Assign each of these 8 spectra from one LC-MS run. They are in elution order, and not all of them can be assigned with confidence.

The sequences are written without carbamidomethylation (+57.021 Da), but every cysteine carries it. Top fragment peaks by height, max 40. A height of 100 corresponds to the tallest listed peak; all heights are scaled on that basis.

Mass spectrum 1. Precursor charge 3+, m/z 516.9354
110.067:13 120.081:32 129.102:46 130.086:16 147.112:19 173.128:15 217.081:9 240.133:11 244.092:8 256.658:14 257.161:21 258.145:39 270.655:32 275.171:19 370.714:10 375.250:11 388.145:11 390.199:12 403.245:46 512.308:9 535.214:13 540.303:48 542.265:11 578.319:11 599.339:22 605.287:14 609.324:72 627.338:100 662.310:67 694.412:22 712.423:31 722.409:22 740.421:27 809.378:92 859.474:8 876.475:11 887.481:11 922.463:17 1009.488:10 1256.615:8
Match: RVFHSLFGSQDQK (99%)
Organism: Sordaria macrospora
Ion assignments: 627.338 [b5], 809.378 [y7], 609.324 [b5-H2O], 662.310 [y6], 540.303 [b4], 129.102 [y1-H2O], 403.245 [b3], 258.145 [y2-NH3], 270.655 [b4++], 120.081 [b2-NH3++], 712.423 [a6], 740.421 [b6], 599.339 [a5], 722.409 [b6-H2O], 257.161 [y2-H2O], 275.171 [y2], 147.112 [y1], 922.463 [y8], 130.086 [y1-NH3], 605.287 [y5], 390.199 [y3], 375.250 [a3], 388.145 [int(GSQD)], 887.481 [b7], 370.714 [b6++], 1009.488 [y9], 512.308 [a4], 1256.615 [b11-H2O], 244.092 [int(QD)]

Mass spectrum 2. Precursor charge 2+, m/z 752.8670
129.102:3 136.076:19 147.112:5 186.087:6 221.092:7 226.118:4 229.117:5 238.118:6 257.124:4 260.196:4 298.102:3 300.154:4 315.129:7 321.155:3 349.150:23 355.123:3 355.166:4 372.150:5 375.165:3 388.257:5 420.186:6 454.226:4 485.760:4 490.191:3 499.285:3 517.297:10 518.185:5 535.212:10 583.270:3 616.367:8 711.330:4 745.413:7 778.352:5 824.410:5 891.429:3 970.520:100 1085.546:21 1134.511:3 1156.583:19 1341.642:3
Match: YGQADPQEVEQLK (99%)
Organism: Sordaria macrospora
Ion assignments: 970.520 [y8], 349.150 [b3], 1085.546 [y9], 136.076 [immonium Y], 1156.583 [y10], 517.297 [y4], 535.212 [b5], 616.367 [y5], 221.092 [b2], 745.413 [y6], 315.129 [int(QAD)], 186.087 [int(GQ)], 420.186 [b4], 372.150 [int(GQAD)], 388.257 [y3], 229.117 [int(EV)], 518.185 [b5-NH3], 147.112 [y1], 257.124 [int(GQA)], 711.330 [int(PQEVEQ)], 226.118 [int(PQ)], 485.760 [y8++], 260.196 [y2], 454.226 [int(PQEV)], 129.102 [y1-H2O], 583.270 [int(PQEVE)], 499.285 [y4-H2O], 321.155 [a3]

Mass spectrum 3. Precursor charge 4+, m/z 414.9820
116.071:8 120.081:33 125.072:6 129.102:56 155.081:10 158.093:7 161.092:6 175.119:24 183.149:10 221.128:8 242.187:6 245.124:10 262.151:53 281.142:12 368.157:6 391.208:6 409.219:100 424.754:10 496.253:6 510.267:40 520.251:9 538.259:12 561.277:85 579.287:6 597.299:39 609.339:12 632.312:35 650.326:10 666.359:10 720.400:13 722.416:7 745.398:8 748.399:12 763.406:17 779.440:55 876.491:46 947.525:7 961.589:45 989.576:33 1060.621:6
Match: LKETHLGPLASTFSR (98%)
Organism: Sordaria macrospora
Ion assignments: 409.219 [y3], 779.440 [b7], 262.151 [y2], 876.491 [b8], 961.589 [a9], 510.267 [y4], 597.299 [y5], 120.081 [immonium F], 989.576 [b9], 175.119 [y1], 763.406 [y7-H2O], 609.339 [b5], 245.124 [y2-NH3], 650.326 [y6-H2O], 155.081 [int(GP)], 722.416 [b6], 158.093 [y1-NH3], 368.157 [int(ETH)], 1060.621 [b10], 496.253 [int(KETH)], 579.287 [y5-H2O], 391.208 [y3-H2O], 242.187 [b2]

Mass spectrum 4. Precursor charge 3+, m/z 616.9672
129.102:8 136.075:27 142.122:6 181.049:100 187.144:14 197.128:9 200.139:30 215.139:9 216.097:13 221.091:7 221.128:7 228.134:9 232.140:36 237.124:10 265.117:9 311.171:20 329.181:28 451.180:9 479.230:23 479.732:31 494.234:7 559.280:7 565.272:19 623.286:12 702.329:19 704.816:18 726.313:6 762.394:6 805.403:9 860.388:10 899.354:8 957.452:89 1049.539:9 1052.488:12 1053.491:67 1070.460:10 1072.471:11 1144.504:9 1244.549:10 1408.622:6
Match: (ac)-M(ox)CPKVSVPSGTTIEER (40%); or HMMQARSGSTGGSGLSGVK as its M+1 isotope (10%); or other (50%)
Ion assignments under the best match: 957.452 [b8], 479.230 [b8++], 860.388 [b7], 805.403 [y7]

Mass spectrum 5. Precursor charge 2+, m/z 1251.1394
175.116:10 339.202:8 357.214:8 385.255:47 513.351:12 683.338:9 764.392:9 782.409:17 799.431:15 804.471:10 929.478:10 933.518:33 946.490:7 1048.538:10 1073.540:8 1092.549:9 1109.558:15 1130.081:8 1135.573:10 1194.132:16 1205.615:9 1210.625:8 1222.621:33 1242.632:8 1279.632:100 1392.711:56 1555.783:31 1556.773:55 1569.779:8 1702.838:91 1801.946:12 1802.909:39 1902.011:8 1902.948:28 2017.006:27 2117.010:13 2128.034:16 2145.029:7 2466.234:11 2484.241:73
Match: DKLQNTVFYLGSSDEQYKPIR (99%)
Organism: Sordaria macrospora
Ion assignments: 1279.632 [y11], 1702.838 [y14], 1392.711 [y12], 1556.773 [y13 isotope], 385.255 [y3], 933.518 [y7], 1222.621 [y10], 1555.783 [y13], 1902.948 [y16], 2017.006 [y17], 782.409 [b7-NH3], 2128.034 [y18-NH3], 1109.558 [b9], 799.431 [b7], 2117.010 [b18], 1801.946 [y15], 513.351 [y4], 1048.538 [y8], 929.478 [b8-NH3], 175.116 [y1], 804.471 [y6], 1135.573 [y9], 1205.615 [b10-NH3], 683.338 [b6-NH3], 1092.549 [b9-NH3], 357.214 [b3], 339.202 [b3-H2O], 1242.632 [prec-NH3++], 2145.029 [y18], 946.490 [b8]

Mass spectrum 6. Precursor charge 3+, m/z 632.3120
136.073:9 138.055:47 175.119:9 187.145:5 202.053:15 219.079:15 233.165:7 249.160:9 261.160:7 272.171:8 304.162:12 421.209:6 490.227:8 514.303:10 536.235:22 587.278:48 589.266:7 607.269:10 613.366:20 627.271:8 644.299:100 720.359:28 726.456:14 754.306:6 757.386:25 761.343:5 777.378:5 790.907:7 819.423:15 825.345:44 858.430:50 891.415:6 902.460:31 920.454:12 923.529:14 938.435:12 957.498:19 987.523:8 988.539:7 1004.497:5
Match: AM(ox)PPPEDALVTLGPGEER (99%)
Organism: Sordaria macrospora
Ion assignments: 644.299 [y6], 858.430 [y8], 587.278 [y5], 825.345 [b8], 757.386 [y7], 536.235 [int(PPPED)], 957.498 [y9], 219.079 [b2], 304.162 [y2], 938.435 [b9], 607.269 [int(PPPEDA)], 175.119 [y1], 490.227 [y4], 627.271 [y6-NH3], 421.209 [y8-NH3++], 754.306 [b7], 761.343 [b8-CH4SO]

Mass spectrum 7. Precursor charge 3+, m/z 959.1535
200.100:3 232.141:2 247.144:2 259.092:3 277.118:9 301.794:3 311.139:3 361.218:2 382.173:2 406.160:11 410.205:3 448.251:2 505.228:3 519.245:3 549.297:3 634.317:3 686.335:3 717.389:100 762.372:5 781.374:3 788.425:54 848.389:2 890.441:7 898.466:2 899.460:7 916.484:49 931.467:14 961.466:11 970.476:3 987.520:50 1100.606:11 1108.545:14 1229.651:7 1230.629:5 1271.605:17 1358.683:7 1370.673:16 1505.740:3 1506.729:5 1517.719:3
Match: LGGDKYQQAFYVFEELAQAPATSSVR (90%)
Organism: Sordaria macrospora
Ion assignments: 717.389 [y7], 788.425 [y8], 987.520 [y10], 916.484 [y9], 1271.605 [b11], 1370.673 [b12], 1108.545 [b10], 406.160 [int(FEE)], 1100.606 [y11], 961.466 [b9], 277.118 [int(FE)], 1229.651 [y12], 890.441 [b8], 899.460 [y9-NH3], 1358.683 [y13], 762.372 [b7], 1505.740 [y14], 549.297 [y5], 634.317 [b6], 1517.719 [b13], 311.139 [int(FY)], 259.092 [int(EE)], 519.245 [int(FEEL)], 505.228 [int(VFEE)], 410.205 [int(FYV)], 448.251 [y4], 382.173 [int(AFY)], 247.144 [int(VF)], 361.218 [y3], 898.466 [y9-H2O]

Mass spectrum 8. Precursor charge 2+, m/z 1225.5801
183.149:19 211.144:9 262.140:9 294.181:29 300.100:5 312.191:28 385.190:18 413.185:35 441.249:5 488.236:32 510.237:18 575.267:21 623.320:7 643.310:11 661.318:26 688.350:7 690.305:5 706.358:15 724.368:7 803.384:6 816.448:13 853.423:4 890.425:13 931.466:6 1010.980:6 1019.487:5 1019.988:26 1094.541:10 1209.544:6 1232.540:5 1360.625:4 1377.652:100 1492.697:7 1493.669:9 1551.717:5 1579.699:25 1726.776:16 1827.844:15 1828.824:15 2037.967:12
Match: (pyro)-QGMLPLTFSDPADYDKLSPEDK (99%)
Organism: Sordaria macrospora
Ion assignments: 1377.652 [y12], 413.185 [b4], 488.236 [y4], 294.181 [int(PLT-H2O)], 312.191 [int(PLT)], 661.318 [int(PLTFSD)], 1579.699 [y14], 575.267 [y5], 183.149 [int(LP-CO)], 510.237 [b5], 385.190 [a4], 1726.776 [y15], 1827.844 [y16], 706.358 [b7-H2O], 816.448 [y7], 2037.967 [y18], 1094.541 [y9], 262.140 [y2], 211.144 [int(LP)], 688.350 [y6], 623.320 [b6], 1492.697 [y13], 724.368 [b7], 931.466 [y8], 1209.544 [y10], 1010.980 [y18-NH3++], 1019.487 [y18++], 690.305 [int(PADYDK)], 300.100 [b3], 1360.625 [y12-NH3], 853.423 [b8-H2O]

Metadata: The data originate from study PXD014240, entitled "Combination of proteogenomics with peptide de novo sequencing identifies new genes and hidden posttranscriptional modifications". Organism(s): Sordaria macrospora. Sample conditions: strain: R19027 (wild type); genotype: wild type; genome: PRJNA391581; material: mycelium; time: 7 days; medium: BMM liquid medium; method: trypsin digestion, pH 8. Peptides were produced with trypsin as the protease.